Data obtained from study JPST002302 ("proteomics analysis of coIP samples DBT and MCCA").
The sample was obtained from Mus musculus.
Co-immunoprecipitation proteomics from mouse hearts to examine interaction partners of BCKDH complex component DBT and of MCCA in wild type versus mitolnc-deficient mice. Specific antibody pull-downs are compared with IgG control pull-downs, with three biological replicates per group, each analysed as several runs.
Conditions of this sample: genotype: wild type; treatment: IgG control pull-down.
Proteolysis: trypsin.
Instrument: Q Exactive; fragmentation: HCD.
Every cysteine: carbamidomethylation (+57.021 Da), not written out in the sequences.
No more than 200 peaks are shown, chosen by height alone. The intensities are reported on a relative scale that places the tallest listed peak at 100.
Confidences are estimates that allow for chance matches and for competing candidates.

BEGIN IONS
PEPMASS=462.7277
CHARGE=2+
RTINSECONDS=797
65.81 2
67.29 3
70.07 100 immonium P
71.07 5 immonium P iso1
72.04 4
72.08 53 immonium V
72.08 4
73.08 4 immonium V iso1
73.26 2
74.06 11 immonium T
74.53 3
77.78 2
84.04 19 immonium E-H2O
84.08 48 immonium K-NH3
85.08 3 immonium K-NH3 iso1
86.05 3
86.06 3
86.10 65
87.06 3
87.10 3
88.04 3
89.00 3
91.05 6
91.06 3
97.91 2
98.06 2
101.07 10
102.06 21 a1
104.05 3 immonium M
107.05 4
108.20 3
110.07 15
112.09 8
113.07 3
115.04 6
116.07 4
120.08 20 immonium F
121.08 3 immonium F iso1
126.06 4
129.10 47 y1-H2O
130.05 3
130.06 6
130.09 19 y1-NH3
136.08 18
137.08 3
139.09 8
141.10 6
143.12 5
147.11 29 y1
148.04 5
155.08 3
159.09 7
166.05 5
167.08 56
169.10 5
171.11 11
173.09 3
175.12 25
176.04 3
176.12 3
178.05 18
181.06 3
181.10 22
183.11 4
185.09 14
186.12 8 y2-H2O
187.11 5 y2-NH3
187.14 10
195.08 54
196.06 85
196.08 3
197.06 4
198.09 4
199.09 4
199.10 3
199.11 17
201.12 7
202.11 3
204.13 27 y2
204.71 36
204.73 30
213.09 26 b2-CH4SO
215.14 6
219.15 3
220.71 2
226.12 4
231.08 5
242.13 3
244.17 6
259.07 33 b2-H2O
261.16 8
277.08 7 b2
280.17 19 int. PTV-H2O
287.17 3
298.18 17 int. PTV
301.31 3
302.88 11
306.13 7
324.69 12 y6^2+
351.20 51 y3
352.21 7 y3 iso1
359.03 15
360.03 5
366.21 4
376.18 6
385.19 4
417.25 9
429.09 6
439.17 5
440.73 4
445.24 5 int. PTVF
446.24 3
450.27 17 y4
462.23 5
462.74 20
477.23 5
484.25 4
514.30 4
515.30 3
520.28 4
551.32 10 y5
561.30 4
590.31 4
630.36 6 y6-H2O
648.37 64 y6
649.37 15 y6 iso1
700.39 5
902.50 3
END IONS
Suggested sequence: EM(+15.99)PTVFGK
Posterior probability: 99%
Modified residues: oxidation on M2 | Elemental formula: C41H65N9O13S | Theoretical neutral mass: 923.4423 Da | Matched intensity: 46% | Bond coverage: 6 of 7 | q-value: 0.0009 | Protein match: EH domain-containing protein 2 (Ehd2, Q8BH64) | Observed mass: 923.441 Da